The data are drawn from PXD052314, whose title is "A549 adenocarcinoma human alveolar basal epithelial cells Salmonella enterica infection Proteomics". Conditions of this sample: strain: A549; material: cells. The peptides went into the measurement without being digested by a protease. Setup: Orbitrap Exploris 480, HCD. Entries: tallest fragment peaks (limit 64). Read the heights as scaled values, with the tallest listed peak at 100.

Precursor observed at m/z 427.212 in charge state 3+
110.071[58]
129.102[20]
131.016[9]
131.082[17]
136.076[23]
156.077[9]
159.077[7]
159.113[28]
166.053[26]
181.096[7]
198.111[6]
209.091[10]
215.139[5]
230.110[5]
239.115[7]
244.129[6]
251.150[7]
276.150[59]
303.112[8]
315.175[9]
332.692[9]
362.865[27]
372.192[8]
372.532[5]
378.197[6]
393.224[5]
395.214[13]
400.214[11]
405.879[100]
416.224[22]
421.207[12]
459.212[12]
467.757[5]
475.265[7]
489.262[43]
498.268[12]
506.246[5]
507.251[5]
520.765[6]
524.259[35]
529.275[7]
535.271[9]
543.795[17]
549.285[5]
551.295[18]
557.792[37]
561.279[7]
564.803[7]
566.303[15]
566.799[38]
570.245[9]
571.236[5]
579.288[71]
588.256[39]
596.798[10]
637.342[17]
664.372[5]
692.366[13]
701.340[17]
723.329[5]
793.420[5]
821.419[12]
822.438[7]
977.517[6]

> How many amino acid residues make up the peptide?
Peptide length = 10 residues.

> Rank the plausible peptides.
SARTYLERHM(+15.99) [firm, 99%]

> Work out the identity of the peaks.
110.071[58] imm(H)
129.102[20] unknown
131.016[9] unknown
131.082[17] a2
136.076[23] imm(Y)
156.077[9] unknown
159.077[7] b2
159.113[28] unknown
166.053[26] y1
181.096[7] unknown
198.111[6] y3-CH4SO++
209.091[10] unknown
215.139[5] unknown
230.110[5] y3++
239.115[7] y2-CH4SO
244.129[6] unknown
251.150[7] unknown
276.150[59] unknown
303.112[8] y2
315.175[9] b3
332.692[9] unknown
362.865[27] unknown
372.192[8] unknown
372.532[5] unknown
378.197[6] unknown
393.224[5] unknown
395.214[13] y3-CH4SO
400.214[11] unknown
405.879[100] parent-CH4SO+++
416.224[22] b4
421.207[12] parent-H2O+++
459.212[12] y3
467.757[5] unknown
475.265[7] unknown
489.262[43] b8++
498.268[12] unknown
506.246[5] unknown
507.251[5] unknown
520.765[6] unknown
524.259[35] y4-CH4SO
529.275[7] unknown
535.271[9] unknown
543.795[17] unknown
549.285[5] unknown
551.295[18] a5
557.792[37] b9++
561.279[7] y8++
564.803[7] y9-CH4SO++
566.303[15] unknown
566.799[38] unknown
570.245[9] y4-H2O
571.236[5] unknown
579.288[71] b5
588.256[39] y4
596.798[10] y9++
637.342[17] y5-CH4SO
664.372[5] unknown
692.366[13] b6
701.340[17] y5
723.329[5] unknown
793.420[5] a7
821.419[12] b7
822.438[7] unknown
977.517[6] b8